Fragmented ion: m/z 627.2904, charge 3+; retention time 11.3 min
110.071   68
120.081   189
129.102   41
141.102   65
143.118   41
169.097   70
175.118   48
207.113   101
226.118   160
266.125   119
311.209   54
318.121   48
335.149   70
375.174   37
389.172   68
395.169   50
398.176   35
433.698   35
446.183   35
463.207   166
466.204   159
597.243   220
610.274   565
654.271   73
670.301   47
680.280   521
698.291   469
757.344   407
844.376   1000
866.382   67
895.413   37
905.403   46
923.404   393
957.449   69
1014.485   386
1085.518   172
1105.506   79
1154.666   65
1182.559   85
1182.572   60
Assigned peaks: 175.118 y1 +R, 335.149 y2 +C(cam), 463.207 y3 +Q, 610.274 y4 +F, 757.344 y5 +F, 1182.572 y10, 266.125 b2 +HQ, 395.169 b3 +E, 466.204 b4 +A, 597.243 b5 +M, 698.291 b6 +T, 318.121 y2-NH3, 446.183 y3-NH3, 680.280 b6-H2O, 1105.506 b11-H2O, 844.376 b15-H2O^2+, 670.301 a6, 110.071 imm(H), 120.081 imm(F)
Best candidate: HQEAMTP(ox)AGLAFFQC(cam)R (near certain)
PTMs: oxidation on P7 and carbamidomethylation on C15 | Chemical formula: C81H122N24O24S2 | Monoisotopic mass: 1878.8505 Da | Precursor mass error: -0.6 ppm | Share of listed intensity explained: 67% | Observed mass: 1878.849 Da

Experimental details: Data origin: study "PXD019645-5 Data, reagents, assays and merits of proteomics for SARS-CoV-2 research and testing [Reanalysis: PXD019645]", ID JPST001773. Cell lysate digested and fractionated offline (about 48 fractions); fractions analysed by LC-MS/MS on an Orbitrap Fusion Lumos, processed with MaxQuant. The digest was prepared with trypsin. The spectra were recorded on Orbitrap Fusion Lumos.